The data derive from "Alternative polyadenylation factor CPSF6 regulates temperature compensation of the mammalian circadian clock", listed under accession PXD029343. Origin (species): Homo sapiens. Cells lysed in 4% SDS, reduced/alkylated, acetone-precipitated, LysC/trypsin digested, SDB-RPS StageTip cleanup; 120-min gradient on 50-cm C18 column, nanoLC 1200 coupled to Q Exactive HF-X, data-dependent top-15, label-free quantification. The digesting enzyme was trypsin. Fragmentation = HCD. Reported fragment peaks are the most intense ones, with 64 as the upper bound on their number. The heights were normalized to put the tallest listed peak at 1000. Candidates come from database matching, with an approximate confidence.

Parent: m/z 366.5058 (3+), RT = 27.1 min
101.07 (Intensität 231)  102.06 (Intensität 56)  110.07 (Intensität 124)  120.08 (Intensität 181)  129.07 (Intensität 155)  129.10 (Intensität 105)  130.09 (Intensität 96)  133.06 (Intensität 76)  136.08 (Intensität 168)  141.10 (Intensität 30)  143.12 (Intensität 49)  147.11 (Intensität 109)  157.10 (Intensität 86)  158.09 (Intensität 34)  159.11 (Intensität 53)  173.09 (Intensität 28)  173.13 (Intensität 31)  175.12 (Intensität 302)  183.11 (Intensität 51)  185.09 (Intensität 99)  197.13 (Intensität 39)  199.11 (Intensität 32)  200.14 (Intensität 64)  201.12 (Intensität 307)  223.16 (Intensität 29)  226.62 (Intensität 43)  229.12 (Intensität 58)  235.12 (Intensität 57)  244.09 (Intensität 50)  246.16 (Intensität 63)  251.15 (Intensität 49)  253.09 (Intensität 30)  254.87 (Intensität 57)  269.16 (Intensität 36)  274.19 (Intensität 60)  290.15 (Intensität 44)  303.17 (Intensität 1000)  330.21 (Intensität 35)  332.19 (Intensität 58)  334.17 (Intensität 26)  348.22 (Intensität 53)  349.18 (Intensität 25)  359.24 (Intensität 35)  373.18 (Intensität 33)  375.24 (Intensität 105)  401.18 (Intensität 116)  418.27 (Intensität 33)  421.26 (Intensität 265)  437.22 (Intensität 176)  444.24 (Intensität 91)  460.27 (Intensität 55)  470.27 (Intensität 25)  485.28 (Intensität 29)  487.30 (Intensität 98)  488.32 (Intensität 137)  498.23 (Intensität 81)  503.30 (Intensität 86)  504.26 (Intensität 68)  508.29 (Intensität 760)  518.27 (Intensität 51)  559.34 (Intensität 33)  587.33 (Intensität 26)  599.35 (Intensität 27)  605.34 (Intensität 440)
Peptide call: DREPYFDR
Estimated confidence: confident, 99%
Calculated mass: 1096.4938 Da
Precursor error: +1.6 ppm
Intensity explained: 17%
Protein's organism: Homo sapiens
Order not fixed by the main ion series: D1-E3
Peak identities:
* 102.06 = E immonium
* 120.08 = F immonium
* 136.08 = Y immonium
* 158.09 = y1-NH3+
* 175.12 = y1+
* 290.15 = y2+
* 373.18 = a3+
* 401.18 = b3+
* 437.22 = y3+
* 498.23 = b4+